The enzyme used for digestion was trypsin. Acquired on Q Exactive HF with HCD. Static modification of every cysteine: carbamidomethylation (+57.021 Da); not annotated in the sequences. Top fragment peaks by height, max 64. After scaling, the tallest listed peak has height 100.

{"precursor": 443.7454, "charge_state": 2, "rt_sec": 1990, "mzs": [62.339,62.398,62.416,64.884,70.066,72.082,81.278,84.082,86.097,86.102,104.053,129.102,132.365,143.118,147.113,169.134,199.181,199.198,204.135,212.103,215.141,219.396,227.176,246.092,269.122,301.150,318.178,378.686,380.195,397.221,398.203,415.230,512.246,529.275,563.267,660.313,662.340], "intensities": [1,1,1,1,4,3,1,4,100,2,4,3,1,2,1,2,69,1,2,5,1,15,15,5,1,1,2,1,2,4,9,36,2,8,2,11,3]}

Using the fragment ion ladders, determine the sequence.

The precursor sits at m/z 443.7454 with charge 2+, so the neutral mass is 885.476 Da.

y ions: C-terminus first, starting mass water plus a proton (19.018):
y1 147.113: +128.095 = K
y2 204.135: +57.022 = G
y3 318.178: +114.043 = N
y4 415.230: +97.052 = P
y5 529.275: +114.045 = N
y6 660.313: +131.038 = M
MH+ exceeds the last y ion by 226.17, corresponding to maybe L/I + L/I

So far the sequence reads [gap 226.17]MNPNGK, with masses in place of the unread parts.

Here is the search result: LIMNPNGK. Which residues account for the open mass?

The gap of 226.17 is LI, calculated 226.168.
Its calculated mass is 885.474 Da, and the precursor gives 885.476.

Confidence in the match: firm, 99%
Identified fragments: [(70.066, "imm. P"), (84.082, "imm. K-NH3"), (86.097, "imm. L/I"), (104.053, "imm. M"), (129.102, "y1-H2O"), (147.113, "y1"), (199.181, "a2"), (204.135, "y2"), (212.103, "internal NP"), (227.176, "b2"), (246.092, "internal MN"), (301.150, "y3-NH3"), (318.178, "y3"), (378.686, "y7-NH3 2+"), (397.221, "y4-H2O"), (398.203, "y4-NH3"), (415.230, "y4"), (512.246, "y5-NH3"), (529.275, "y5"), (660.313, "y6")]